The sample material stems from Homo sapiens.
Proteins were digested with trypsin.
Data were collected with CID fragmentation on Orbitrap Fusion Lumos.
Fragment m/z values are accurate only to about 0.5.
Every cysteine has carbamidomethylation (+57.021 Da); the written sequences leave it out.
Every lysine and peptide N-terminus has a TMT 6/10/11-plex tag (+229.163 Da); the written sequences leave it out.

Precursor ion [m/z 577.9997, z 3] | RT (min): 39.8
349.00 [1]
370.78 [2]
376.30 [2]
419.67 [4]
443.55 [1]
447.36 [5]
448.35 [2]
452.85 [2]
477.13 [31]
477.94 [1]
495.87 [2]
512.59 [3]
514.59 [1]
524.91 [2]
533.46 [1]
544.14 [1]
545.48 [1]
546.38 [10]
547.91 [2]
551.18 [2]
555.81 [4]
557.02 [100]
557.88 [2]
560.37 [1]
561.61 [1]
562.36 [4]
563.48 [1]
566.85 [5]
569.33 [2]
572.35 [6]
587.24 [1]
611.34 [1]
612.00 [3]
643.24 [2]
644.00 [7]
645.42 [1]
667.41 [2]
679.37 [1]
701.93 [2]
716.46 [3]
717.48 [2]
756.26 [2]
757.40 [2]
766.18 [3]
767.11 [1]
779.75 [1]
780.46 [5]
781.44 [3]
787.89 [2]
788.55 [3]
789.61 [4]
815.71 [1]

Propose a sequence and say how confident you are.
RQPILDAM[Oxidation]DAK - almost certain, 99%

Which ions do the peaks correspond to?
447.36 -> y2; 448.35 -> y2 M+1; 477.13 -> b6 2+; 512.59 -> b7 2+; 562.36 -> y3; 563.48 -> y3 M+1; 780.46 -> y5; 781.44 -> y5 M+1

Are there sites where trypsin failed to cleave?
1 (after R1).

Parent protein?
Serine/threonine-protein kinase 3 (STK3, Q13188), residues 474 to 484.

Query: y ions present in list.
y2, y3 and y5.

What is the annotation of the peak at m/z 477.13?
Ion b6 2+ is the peak at m/z 477.13: the first 6 residues (RQPILD), charge 2+.